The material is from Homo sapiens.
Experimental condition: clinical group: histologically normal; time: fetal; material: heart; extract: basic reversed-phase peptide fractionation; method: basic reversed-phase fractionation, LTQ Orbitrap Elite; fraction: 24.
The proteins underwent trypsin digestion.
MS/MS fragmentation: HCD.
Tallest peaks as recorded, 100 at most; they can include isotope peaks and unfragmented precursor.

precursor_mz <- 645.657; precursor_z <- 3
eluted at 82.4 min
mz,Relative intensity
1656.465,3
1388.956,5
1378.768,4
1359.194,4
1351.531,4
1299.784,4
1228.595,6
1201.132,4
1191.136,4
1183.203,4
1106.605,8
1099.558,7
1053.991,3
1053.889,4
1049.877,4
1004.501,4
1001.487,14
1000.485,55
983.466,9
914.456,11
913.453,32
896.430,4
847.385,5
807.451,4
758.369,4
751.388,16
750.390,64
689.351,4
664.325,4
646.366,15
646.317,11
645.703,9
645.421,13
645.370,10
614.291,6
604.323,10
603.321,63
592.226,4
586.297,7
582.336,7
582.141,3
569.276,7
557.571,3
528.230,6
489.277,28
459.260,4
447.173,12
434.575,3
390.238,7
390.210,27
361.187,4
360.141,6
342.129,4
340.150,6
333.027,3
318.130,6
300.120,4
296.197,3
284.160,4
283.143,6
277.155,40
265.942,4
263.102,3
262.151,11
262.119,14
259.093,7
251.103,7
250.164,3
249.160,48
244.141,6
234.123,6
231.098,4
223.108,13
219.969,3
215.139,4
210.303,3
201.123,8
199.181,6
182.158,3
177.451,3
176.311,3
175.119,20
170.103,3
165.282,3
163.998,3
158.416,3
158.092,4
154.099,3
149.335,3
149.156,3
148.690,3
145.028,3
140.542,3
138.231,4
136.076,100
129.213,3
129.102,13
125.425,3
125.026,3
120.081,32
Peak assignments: 175.119 = y1; 262.151 = y2; 390.210 = y3; 489.277 = y4; 603.321 = y5; 750.390 = y6; 913.453 = y7; 1000.485 = y8; 1099.558 = y9; 1228.595 = y10; 277.155 = b2; 390.238 = b3; 158.092 = y1-NH3; 244.141 = y2-H2O; 586.297 = y5-NH3; 896.430 = y7-NH3; 983.466 = y8-NH3; 459.260 = b4-H2O; 689.351 = b6-H2O; 1004.501 = b9-H2O; 249.160 = a2; 201.123 = int IS; 223.108 = int SY-CO; 231.098 = int TE; 234.123 = int FN-CO; 251.103 = int SY; 259.093 = int EE; 262.119 = int FN; 300.120 = int STE-H2O; 318.130 = int STE; 342.129 = int TEE-H2O; 360.141 = int TEE; 361.187 = int FNV; 447.173 = int STEE; 120.081 = immonium F; 136.076 = immonium Y; 250.164 = a2 isotope; 604.323 = y5 isotope; 751.388 = y6 isotope; 914.456 = y7 isotope; 1001.487 = y8 isotope
Best match: YLISTEEVSYFNVQSR (prob. 99%)
Monoisotopic mass: 1933.9422 Da
Protein: Titin (TTN, Q8WZ42)
Location: 4211-4226
Species: Homo sapiens
Observed mass: 1933.949 Da
Order taken from the database: Y1-L2, S4-E6